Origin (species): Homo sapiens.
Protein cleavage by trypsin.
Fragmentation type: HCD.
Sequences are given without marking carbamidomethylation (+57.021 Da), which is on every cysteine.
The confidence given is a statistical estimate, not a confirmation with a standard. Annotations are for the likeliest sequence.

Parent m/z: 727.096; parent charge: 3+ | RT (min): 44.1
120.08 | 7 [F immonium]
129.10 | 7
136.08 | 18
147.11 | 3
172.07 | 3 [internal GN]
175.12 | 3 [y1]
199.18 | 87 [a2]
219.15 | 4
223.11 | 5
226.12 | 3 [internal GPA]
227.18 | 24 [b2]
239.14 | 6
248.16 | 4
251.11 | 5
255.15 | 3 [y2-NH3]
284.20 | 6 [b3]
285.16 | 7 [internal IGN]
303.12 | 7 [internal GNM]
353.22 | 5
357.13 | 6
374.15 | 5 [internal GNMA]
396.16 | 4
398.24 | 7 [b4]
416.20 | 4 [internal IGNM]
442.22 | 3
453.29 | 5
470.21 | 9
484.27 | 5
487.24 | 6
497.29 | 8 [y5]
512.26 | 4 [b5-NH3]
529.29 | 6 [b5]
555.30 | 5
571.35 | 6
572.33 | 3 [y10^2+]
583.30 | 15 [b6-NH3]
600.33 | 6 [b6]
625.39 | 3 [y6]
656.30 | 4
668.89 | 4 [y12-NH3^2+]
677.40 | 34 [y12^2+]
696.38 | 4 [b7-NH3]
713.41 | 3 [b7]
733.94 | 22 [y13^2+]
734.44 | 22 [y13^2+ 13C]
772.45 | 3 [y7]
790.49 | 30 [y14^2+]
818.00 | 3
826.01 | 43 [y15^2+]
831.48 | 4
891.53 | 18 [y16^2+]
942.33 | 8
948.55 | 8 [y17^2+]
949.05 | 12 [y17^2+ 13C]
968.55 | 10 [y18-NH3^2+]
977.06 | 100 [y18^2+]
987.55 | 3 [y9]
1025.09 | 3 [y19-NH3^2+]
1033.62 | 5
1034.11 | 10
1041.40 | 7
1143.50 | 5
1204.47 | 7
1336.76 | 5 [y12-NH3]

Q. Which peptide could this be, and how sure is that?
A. {"LIGNMALLPIRSQFKGPAPR": "99%"}